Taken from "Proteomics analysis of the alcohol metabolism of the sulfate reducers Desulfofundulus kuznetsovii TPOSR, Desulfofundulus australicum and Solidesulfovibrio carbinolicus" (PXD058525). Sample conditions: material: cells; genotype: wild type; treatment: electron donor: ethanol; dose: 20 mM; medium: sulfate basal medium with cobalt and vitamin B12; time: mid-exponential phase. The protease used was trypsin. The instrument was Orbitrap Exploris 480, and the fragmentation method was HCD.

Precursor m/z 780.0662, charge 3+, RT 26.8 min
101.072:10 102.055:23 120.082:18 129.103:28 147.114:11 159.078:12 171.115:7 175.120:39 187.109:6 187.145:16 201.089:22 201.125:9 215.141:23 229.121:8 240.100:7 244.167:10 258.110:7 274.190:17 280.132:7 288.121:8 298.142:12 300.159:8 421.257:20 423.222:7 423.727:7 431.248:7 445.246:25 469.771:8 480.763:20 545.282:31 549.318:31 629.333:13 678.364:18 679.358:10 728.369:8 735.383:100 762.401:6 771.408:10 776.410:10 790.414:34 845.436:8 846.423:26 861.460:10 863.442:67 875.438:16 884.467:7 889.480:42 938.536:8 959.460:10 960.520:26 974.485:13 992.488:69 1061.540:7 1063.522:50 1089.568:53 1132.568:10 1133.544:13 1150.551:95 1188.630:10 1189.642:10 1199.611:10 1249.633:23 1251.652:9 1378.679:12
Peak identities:
imm. Q 101.07
imm. E 102.06
imm. F 120.08
internal SA 159.08
internal VA 171.12
y1+ 175.12
internal VS 187.11
a2+ 187.15
internal AE 201.09
internal EV-CO 201.13
b2+ 215.14
internal EV 229.12
internal EQ-H2O 240.10
internal EQ 258.11
y2+ 274.19
internal SAE 288.12
internal VAE 300.16
y3+ 421.26
y7-H2O++ 423.22
y7-H2O++ iso1 423.73
b8++ 445.25
b9++ 480.76
b10++ 545.28
y4+ 549.32
b12-H2O++ 629.33
y5+ 678.36
y6+ 735.38
b7+ 790.41
y7-H2O+ 845.44
y7-NH3+ 846.42
y7+ 863.44
b8+ 889.48
b18++ 959.46
b9+ 960.52
y8-H2O+ 974.49
y8+ 992.49
y9+ 1063.52
b10+ 1089.57
y10-NH3+ 1133.54
y10+ 1150.55
b11+ 1188.63
b11+ iso1 1189.64
y11+ 1249.63
y12+ 1378.68
First choice: LTFKDGQVAEVSAEQGEQFVR [secure, 99%]
Modifications: none; Theoretical neutral mass: 2337.1601 Da; Mass error: +7.1 ppm; Backbone bonds with an ion: 15 of 20; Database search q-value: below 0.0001; Protein match: Aminopeptidase (C3Y92_09925, A0A4P6HLP9); Residues: 268-288; Precursor neutral mass: 2337.177 Da; Residues whose order the peaks leave open: L1-T2, F3-Q7